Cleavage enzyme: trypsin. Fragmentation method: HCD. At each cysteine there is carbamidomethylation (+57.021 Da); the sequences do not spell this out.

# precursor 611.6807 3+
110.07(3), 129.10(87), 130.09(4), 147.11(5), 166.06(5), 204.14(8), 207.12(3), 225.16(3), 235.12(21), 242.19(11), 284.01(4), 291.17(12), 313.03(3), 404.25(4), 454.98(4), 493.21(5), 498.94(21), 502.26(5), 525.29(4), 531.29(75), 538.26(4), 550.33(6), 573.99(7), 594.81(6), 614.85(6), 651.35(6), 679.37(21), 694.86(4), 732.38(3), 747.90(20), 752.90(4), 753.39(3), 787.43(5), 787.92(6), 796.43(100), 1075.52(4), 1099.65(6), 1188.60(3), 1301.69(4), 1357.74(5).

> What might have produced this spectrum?
LKPHEEPLRSEILSGK
Assignment confidence: very high

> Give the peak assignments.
[(147.11, "y1"), (204.14, "y2"), (291.17, "y3"), (404.25, "y4"), (1099.65, "y10"), (550.33, "y10(2+)"), (614.85, "y11(2+)"), (1357.74, "y12"), (679.37, "y12(2+)"), (747.90, "y13(2+)"), (498.94, "y13(3+)"), (796.43, "y14(2+)"), (531.29, "y14(3+)"), (573.99, "y15(3+)"), (242.19, "b2"), (129.10, "y1-18"), (130.09, "y1-17"), (787.43, "y14-18(2+)"), (787.92, "y14-17(2+)"), (225.16, "b2-17"), (207.12, "PH-28 internal"), (235.12, "PH internal"), (493.21, "PHEE internal"), (110.07, "Imm-H")]